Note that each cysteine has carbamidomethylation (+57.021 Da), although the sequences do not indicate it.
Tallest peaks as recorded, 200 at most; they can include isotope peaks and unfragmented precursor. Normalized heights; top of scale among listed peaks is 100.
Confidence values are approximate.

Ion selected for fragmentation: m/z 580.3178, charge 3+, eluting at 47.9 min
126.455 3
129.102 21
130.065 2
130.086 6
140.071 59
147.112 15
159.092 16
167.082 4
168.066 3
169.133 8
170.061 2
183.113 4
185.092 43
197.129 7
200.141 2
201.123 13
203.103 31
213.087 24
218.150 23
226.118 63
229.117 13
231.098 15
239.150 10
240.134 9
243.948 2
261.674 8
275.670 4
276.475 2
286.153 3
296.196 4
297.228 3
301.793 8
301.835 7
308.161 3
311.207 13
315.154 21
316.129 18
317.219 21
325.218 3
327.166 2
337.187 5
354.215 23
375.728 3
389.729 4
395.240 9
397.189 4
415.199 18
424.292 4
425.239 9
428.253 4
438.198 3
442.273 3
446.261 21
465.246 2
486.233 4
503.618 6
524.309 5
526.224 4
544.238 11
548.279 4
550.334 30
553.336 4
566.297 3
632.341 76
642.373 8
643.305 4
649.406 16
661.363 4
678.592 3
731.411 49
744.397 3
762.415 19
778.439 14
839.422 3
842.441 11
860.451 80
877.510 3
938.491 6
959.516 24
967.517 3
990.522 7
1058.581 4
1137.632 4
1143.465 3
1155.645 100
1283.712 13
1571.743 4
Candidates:
- ETPQKPVVEVWEVAK | near certain, 99%
Theoretical neutral mass: 1737.9301 Da; Precursor mass error: +0.8 ppm; Share of listed intensity explained: 73%; Protein's organism: Sordaria macrospora; Precursor neutral mass: 1737.932 Da
Peak identities:
147.11	y1 +K
218.15	y2 +A
317.22	y3 +V
446.26	y4 +E
632.34	y5 +W
731.41	y6 +V
860.45	y7 +E
959.52	y8 +V
1058.58	y9 +V
1155.65	y10 +P
642.37	y11^2+ +K
503.62	y13^3+ +PQ
231.10	b2 +ET
129.10	y1-18
130.09	y1-17
200.14	y2-18
201.12	y2-17
428.25	y4-18
308.16	y5-17^2+
842.44	y7-18
1137.63	y10-18
213.09	b2-18
438.20	b4-18
566.30	b5-18
762.42	b7-18
990.52	b9-18
203.10	a2
169.13	internal PV-28
197.13	internal PV
226.12	internal PQ
229.12	internal VE
286.15	internal VW
296.20	internal PVV
316.13	internal WE
327.17	internal TPQ
354.22	internal PQK
397.19	internal EVW-18
415.20	internal EVW
424.29	internal KPVV
425.24	internal PVVE
486.23	internal WEVA
524.31	internal PVVEV
544.24	internal EVWE
550.33	internal PQKPV
649.41	internal PQKPVV
159.09	W immonium

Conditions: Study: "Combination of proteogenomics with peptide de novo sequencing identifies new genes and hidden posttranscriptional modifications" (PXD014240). Source species: Sordaria macrospora. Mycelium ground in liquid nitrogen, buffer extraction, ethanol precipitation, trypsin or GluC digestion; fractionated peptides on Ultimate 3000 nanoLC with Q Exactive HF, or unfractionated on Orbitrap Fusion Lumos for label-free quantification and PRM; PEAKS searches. Sample conditions: strain: R19027 (wild type); genotype: wild type; genome: PRJNA391581; material: mycelium; time: 7 days; medium: BMM liquid medium; method: trypsin digestion, pH 8. Digest: trypsin.